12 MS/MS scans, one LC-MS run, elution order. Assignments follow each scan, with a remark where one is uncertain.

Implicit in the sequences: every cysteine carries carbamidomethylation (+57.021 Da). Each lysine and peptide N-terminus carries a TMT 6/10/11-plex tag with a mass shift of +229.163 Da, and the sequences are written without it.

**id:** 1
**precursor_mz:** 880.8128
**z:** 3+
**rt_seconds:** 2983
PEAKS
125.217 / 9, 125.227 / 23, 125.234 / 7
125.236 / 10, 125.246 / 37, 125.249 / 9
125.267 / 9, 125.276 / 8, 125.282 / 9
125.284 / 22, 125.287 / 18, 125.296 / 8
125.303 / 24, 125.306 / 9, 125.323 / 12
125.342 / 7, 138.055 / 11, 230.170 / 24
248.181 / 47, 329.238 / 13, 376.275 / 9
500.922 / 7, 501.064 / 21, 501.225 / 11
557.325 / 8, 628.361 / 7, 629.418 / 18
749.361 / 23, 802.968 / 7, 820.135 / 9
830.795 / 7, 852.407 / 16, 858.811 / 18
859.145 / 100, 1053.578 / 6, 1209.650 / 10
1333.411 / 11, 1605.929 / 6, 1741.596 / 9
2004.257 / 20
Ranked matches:
1. VNNACM(ox)VGVGYTQTLRPGVK at M+2, 0.90
What each peak is: 230.170 -> cleaved tag, 329.238 -> b1, 376.275 -> y1, 557.325 -> b3, 628.361 -> b4, 629.418 -> y4, 802.968 -> y13^2, 858.811 -> p-CH4SO^3, 859.145 -> p-CH4SO^3+i

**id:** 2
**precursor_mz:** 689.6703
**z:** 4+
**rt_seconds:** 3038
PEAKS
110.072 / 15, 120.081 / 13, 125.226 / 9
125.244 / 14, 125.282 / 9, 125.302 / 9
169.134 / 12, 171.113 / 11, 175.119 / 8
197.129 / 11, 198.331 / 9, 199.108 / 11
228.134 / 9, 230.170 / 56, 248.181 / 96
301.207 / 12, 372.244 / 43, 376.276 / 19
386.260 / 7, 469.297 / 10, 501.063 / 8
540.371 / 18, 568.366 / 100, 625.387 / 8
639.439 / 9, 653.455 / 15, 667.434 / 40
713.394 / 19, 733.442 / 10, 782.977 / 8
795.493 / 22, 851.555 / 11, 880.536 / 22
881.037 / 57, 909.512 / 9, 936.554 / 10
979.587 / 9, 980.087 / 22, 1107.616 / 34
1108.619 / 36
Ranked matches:
1. AAPVVQPTPVVKPTPVPTATPAR at M+3, 0.99
What each peak is: 175.119 -> y1, 230.170 -> cleaved tag, 301.207 -> b1, 372.244 -> b2, 469.297 -> b3, 540.371 -> a4, 568.366 -> b4, 639.439 -> a5, 653.455 -> int. PVVK, 667.434 -> b5, 713.394 -> y7, 795.493 -> b6, 851.555 -> int. PTPVVK, 880.536 -> y15^2, 881.037 -> y15^2+i, 909.512 -> y9, 979.587 -> y17^2, 980.087 -> y17^2+i, 1107.616 -> y11, 1108.619 -> y11+i

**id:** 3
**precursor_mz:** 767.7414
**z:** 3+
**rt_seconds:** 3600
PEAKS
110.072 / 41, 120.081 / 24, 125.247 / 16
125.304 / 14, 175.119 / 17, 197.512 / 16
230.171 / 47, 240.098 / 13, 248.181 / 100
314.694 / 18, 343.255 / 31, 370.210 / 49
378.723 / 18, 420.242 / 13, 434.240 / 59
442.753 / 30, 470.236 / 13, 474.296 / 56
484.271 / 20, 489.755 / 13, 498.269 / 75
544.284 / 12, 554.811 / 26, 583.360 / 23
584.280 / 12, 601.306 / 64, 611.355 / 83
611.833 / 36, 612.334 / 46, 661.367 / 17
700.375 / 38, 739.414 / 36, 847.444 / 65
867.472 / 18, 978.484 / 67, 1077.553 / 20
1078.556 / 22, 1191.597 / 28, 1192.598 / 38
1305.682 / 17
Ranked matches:
1. LMHQQQLNVMFVGGPNTR at M+2, 0.99
What each peak is: 110.072 -> imm(H), 120.081 -> imm(F), 175.119 -> y1, 230.171 -> cleaved tag, 343.255 -> b1, 370.210 -> b4^2, 434.240 -> b5^2, 470.236 -> y4-NH3, 474.296 -> b2, 498.269 -> b6^2, 544.284 -> y5, 554.811 -> b7^2, 583.360 -> a3, 584.280 -> y6-NH3, 601.306 -> y6, 611.355 -> b3, 611.833 -> b8^2, 612.334 -> b8^2+i, 661.367 -> b9^2, 700.375 -> y7, 739.414 -> b4, 847.444 -> y8, 867.472 -> b5, 978.484 -> y9, 1077.553 -> y10, 1078.556 -> y10+i, 1191.597 -> y11, 1192.598 -> y11+i

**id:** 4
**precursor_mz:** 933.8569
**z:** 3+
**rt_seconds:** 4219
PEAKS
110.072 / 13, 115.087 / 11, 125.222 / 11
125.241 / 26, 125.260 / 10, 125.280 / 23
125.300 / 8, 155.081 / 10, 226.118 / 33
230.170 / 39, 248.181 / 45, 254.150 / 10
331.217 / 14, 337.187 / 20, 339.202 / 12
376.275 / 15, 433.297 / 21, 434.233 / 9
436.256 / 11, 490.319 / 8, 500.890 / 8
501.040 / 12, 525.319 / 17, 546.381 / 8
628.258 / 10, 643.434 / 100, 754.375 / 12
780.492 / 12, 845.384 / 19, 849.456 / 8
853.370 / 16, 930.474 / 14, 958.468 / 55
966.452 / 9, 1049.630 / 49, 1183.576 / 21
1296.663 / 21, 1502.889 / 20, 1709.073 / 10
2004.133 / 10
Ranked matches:
1. TPPCCLPQIPGVTVPATHPIGK at M+1, 0.99
What each peak is: 110.072 -> imm(H), 155.081 -> int. PG, 226.118 -> int. PQ, 230.170 -> cleaved tag, 254.150 -> int. PGV, 331.217 -> b1, 339.202 -> int. LPQ, 376.275 -> y1, 433.297 -> y2, 436.256 -> int. PQIP, 525.319 -> b3, 546.381 -> y3, 628.258 -> int. PPCCL, 643.434 -> y4, 780.492 -> y5, 845.384 -> b5, 930.474 -> a6, 958.468 -> b6, 1049.630 -> y8, 1183.576 -> b8, 1296.663 -> b9, 1502.889 -> y13

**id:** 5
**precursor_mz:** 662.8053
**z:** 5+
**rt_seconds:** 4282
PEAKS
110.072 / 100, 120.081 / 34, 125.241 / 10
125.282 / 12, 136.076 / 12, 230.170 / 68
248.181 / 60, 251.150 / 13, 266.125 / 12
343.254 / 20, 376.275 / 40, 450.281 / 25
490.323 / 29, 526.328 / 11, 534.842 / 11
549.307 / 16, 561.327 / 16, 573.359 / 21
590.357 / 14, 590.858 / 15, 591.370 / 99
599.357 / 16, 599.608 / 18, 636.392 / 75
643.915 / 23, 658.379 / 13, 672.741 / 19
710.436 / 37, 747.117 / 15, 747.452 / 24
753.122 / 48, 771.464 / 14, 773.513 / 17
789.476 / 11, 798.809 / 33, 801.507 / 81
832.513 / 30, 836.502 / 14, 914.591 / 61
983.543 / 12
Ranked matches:
1. IFTPILHQIENEKPKPVPYK at M+2, 0.95
2. IFTPILHQIEN(deam)EKPKPVPYK at M+1, 0.05
The 1 Da shift has two readings: isotope or deamidation.
What each peak is (best match): 110.072 -> imm(H), 120.081 -> imm(F), 136.076 -> imm(Y), 230.170 -> cleaved tag, 251.150 -> int. LH, 266.125 -> int. HQ, 343.254 -> b1, 376.275 -> y1, 490.323 -> b2, 526.328 -> b7^2, 573.359 -> b3-H2O, 590.357 -> b8^2, 590.858 -> b8^2+i, 591.370 -> b3, 636.392 -> y3, 643.915 -> y7^2, 672.741 -> y11^3, 710.436 -> y12^3, 753.122 -> y13^3, 773.513 -> a5, 798.809 -> y14^3, 801.507 -> b5, 832.513 -> y5, 836.502 -> y15^3, 914.591 -> b6

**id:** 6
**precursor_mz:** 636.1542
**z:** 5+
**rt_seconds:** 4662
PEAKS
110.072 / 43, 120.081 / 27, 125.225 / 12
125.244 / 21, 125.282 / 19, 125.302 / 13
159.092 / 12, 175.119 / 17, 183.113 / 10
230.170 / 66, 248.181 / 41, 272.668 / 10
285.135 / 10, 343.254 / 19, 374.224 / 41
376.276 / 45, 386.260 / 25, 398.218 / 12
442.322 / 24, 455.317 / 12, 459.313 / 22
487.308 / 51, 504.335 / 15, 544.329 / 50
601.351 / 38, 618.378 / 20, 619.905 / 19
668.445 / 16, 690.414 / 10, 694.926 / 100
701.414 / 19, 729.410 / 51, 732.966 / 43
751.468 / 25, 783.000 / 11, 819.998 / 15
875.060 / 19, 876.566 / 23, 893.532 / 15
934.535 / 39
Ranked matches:
1. SGLGGQVDM(ox)DALFHLPKPFWQK at M+2, 0.99
What each peak is: 110.072 -> imm(H), 120.081 -> imm(F), 159.092 -> imm(W), 230.170 -> cleaved tag, 285.135 -> int. FH, 374.224 -> b2, 376.276 -> y1, 398.218 -> int. LFH, 455.317 -> int. PK, 459.313 -> a3, 487.308 -> b3, 504.335 -> y2, 544.329 -> b4, 601.351 -> b5, 690.414 -> y3, 694.926 -> y7^2, 701.414 -> a6, 729.410 -> b6, 751.468 -> y8^2, 819.998 -> y9^2, 893.532 -> y10^2, 934.535 -> y5

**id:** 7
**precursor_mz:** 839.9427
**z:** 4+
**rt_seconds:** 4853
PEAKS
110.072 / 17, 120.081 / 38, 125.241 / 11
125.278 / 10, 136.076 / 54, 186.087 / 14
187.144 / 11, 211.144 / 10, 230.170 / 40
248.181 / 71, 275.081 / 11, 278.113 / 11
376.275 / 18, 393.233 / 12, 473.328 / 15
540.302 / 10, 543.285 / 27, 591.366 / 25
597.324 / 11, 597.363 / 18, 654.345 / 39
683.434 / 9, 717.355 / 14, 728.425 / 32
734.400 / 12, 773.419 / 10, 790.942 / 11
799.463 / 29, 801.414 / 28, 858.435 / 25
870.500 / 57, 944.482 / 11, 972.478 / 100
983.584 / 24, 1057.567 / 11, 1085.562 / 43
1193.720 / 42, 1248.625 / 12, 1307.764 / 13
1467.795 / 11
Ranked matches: no confident match

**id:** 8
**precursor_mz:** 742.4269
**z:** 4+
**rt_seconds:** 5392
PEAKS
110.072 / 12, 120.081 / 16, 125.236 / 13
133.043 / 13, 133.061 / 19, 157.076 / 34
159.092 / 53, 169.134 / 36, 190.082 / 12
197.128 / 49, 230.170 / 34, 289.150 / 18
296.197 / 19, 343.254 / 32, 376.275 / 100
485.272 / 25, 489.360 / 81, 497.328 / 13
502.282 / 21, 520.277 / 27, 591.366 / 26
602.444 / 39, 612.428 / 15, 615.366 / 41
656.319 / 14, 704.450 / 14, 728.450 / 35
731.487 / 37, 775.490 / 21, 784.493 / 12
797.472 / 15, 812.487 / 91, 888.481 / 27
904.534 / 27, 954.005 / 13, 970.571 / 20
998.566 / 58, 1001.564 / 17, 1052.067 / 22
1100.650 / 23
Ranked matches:
1. GNTLICLVQAFHPPEITIELLK at M+2, 0.70
2. GNTLICLVQ(deam)AFHPPEITIELLK at M+1, 0.20
The 1 Da shift has two readings: isotope or deamidation.
What each peak is (best match): 110.072 -> imm(H), 120.081 -> imm(F), 133.043 -> imm(C(cam)), 230.170 -> cleaved tag, 376.275 -> y1, 489.360 -> y2, 502.282 -> b3, 602.444 -> y3, 615.366 -> b4, 728.450 -> b5, 731.487 -> y4, 888.481 -> b6, 954.005 -> b15^2, 1001.564 -> b7, 1052.067 -> b17-H2O^2

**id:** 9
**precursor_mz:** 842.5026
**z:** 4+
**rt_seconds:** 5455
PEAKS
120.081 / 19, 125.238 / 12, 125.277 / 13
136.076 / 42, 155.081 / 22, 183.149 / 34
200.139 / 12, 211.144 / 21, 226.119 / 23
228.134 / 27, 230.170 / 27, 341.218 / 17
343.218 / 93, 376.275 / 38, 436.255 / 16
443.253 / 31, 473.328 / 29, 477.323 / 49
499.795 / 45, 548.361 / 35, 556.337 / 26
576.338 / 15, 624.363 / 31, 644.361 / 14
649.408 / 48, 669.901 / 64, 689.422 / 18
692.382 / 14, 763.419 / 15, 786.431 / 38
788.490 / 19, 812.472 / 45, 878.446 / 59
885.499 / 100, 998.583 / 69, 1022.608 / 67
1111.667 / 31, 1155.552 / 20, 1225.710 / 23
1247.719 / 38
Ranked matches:
1. LSGGQGGVIINIASLAGLGPLPGAPIYTATK at M+2, 0.90
What each peak is: 136.076 -> imm(Y), 155.081 -> int. GP, 183.149 -> int. PL-CO, 200.139 -> int. IN-CO, 211.144 -> int. PL, 226.119 -> int. PGA, 228.134 -> int. IN, 230.170 -> cleaved tag, 341.218 -> int. IIN, 376.275 -> y1, 436.255 -> int. PLPGA, 477.323 -> y2, 548.361 -> y3, 624.363 -> y10^2, 649.408 -> y4, 786.431 -> b7, 812.472 -> y5, 885.499 -> b8, 998.583 -> b9, 1022.608 -> y7, 1111.667 -> b10, 1225.710 -> b11, 1247.719 -> y10

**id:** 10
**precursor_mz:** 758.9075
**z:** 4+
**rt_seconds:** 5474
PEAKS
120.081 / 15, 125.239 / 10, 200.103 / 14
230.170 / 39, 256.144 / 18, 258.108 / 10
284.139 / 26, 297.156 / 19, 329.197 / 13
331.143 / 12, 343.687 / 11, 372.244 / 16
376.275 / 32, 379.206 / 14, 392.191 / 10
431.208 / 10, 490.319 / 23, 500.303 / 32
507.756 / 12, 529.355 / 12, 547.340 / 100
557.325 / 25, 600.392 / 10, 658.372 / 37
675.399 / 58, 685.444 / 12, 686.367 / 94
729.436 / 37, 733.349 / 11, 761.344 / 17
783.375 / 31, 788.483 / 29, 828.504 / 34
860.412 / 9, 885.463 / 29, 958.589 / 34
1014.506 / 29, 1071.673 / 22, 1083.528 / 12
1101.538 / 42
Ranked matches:
1. AAQGQ(deam)AQESPWFCGLVLGLLQGNK at M+1, 0.90
What each peak is: 120.081 -> imm(F), 200.103 -> int. AQ, 230.170 -> cleaved tag, 256.144 -> int. PW-CO, 258.108 -> int. QE, 284.139 -> int. PW, 331.143 -> int. CGL, 372.244 -> b2, 376.275 -> y1, 431.208 -> int. PWF, 490.319 -> y2, 500.303 -> b3, 547.340 -> y3, 557.325 -> b4, 658.372 -> y4-NH3, 675.399 -> y4, 686.367 -> b5, 761.344 -> int. PWFCGL, 788.483 -> y5, 885.463 -> b7, 958.589 -> y7, 1014.506 -> b8, 1071.673 -> y8, 1083.528 -> b9-H2O, 1101.538 -> b9

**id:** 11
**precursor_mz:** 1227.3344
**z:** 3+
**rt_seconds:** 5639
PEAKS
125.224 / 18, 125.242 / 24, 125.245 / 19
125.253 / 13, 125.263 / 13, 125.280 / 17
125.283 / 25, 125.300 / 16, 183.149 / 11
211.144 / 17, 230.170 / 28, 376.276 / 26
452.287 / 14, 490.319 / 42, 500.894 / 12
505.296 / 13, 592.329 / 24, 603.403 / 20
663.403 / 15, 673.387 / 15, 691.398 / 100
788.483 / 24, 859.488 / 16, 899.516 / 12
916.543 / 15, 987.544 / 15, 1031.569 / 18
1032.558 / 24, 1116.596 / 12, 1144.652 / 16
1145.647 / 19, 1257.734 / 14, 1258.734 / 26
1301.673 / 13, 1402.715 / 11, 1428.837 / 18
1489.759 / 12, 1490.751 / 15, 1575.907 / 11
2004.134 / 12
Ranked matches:
1. FQSVPAQQ(deam)GQTSPLLQYFGILLDQGQLNK at M+2, 0.80
2. FQSVPAQQGQ(deam)TSPLLQYFGILLDQGQLNK at M+2, 0.05
What each peak is (best match): 183.149 -> int. PL-CO, 211.144 -> int. PL, 230.170 -> cleaved tag, 376.276 -> y1, 452.287 -> int. PLLQ, 490.319 -> y2, 505.296 -> b2, 592.329 -> b3, 603.403 -> y3, 663.403 -> a4, 673.387 -> b4-H2O, 691.398 -> b4, 788.483 -> y5, 859.488 -> b6, 899.516 -> y6-NH3, 916.543 -> y6, 987.544 -> b7, 1031.569 -> y7, 1116.596 -> b8, 1144.652 -> y8, 1145.647 -> y8+i, 1257.734 -> y9, 1258.734 -> y9+i, 1301.673 -> b10, 1402.715 -> b11, 1489.759 -> b12, 1490.751 -> b12+i

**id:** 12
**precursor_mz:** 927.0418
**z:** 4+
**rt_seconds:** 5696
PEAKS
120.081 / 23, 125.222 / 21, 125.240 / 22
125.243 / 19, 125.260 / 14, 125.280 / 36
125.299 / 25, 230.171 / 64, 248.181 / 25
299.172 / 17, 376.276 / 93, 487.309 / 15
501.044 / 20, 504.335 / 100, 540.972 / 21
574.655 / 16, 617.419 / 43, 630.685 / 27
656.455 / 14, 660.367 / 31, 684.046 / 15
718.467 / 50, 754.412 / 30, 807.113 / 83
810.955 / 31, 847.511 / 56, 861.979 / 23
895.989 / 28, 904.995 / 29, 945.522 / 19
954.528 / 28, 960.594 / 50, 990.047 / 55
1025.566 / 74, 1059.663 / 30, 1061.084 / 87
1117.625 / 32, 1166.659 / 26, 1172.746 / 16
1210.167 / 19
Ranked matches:
1. FSVETNKDQLTSVAAALQGLLVLETLQK at M+1, 0.99
What each peak is: 120.081 -> imm(F), 230.171 -> cleaved tag, 299.172 -> int. LQG, 376.276 -> y1, 487.309 -> y2-NH3, 504.335 -> y2, 617.419 -> y3, 718.467 -> y4, 754.412 -> b9^2, 810.955 -> b10^2, 847.511 -> y5, 895.989 -> b12-H2O^2, 904.995 -> b12^2, 945.522 -> b13-H2O^2, 954.528 -> b13^2, 960.594 -> y6, 990.047 -> b14^2, 1025.566 -> b15^2, 1059.663 -> y7, 1061.084 -> b16^2, 1117.625 -> b17^2, 1172.746 -> y8, 1210.167 -> b19^2

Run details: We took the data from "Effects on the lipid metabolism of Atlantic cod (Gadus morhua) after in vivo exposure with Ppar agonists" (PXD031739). Source species: Gadus morhua. The sample was digested using trypsin. Mass spectrometer: Q Exactive. Fragmentation method: HCD.